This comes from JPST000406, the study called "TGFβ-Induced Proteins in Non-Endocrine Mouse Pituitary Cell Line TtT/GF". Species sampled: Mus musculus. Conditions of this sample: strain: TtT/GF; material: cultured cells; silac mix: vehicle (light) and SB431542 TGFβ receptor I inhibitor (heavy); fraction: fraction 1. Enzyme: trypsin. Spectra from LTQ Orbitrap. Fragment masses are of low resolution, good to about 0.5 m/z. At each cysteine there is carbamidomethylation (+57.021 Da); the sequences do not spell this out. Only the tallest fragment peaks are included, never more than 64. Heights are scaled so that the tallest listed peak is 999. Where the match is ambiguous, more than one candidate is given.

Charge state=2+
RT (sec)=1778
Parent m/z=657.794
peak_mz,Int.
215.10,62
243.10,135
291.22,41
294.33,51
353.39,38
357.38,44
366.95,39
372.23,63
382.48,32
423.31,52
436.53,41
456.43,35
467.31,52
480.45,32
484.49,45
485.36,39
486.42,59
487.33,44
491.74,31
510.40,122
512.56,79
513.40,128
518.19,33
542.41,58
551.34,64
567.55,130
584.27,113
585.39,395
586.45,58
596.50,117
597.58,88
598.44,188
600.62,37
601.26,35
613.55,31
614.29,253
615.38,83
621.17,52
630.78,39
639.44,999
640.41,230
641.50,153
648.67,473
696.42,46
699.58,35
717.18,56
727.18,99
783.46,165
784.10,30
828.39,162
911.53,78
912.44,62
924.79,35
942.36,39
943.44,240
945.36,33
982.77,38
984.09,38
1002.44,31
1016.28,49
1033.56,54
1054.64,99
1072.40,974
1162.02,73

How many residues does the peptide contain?
11 residues.

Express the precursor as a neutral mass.
From (m/z − 1.00728) × 2 we get 1313.573 Da.

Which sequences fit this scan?
IEEDTENMAEK[Label:13C(6)]
Confidence: very high, 99%

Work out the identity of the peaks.
* 598.44 = y(5)
* 727.18 = y(6)
* 828.39 = y(7)
* 943.44 = y(8)
* 1072.40 = y(9)
* 601.26 = y(10)^2
* 243.10 = b(2)
* 372.23 = b(3)
* 717.18 = b(6)
* 1033.56 = b(9)
* 945.36 = b(8)-NH3
* 1016.28 = b(9)-NH3
* 215.10 = a(2)
* 648.67 = parent-H2O^2

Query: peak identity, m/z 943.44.
Identity of m/z 943.44: y(8) - the last 8 residues (DTENMAEK), charge 1+.

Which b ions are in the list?
b2, b3, b6 and b9.